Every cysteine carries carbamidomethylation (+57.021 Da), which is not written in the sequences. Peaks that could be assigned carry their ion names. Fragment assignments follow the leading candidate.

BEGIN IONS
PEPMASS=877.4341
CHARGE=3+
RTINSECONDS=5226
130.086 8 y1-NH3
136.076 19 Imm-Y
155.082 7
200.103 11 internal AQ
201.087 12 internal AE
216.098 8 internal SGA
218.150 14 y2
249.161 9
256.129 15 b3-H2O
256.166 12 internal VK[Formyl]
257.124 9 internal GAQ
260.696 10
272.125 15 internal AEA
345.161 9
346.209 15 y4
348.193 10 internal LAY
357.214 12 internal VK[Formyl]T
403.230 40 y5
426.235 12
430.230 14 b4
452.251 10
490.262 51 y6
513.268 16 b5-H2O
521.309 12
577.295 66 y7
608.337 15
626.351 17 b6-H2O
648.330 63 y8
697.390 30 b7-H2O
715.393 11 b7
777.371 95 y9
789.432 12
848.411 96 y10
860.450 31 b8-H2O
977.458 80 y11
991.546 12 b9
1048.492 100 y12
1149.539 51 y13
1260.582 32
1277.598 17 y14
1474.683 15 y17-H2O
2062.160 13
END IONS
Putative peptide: SSVK[Formyl]TLAYLFSGAQTAEAEASSGGAAK
Match probability: 90%
Alternative assignments: none in contention
Modifications: formylation on K4
Formula: C113H180N30O42
Calculated monoisotopic mass: 2629.2871 Da
Cleavages seen: 15 of 26
Protein match: Myosin-2 (Myh2, G3UW82)
Residues: 615-641
Observed mass: 2629.280 Da

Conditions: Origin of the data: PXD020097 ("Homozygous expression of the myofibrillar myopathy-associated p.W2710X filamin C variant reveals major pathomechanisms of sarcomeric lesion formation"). The origin of the sample is Mus musculus. Laser microdissection of type I and II soleus fiber sarcoplasm; formic acid lysis, reduction/alkylation, tryptic digestion; ~200 ng peptides on UltiMate 3000 nano LC coupled to Q Exactive, label-free DDA; Mascot search, spectral counting. Recorded for this sample: material: soleus muscle fiber sarcoplasm, laser-microdissected; extract: tryptic digest. Protease: trypsin. The mass spectrometer was Q Exactive.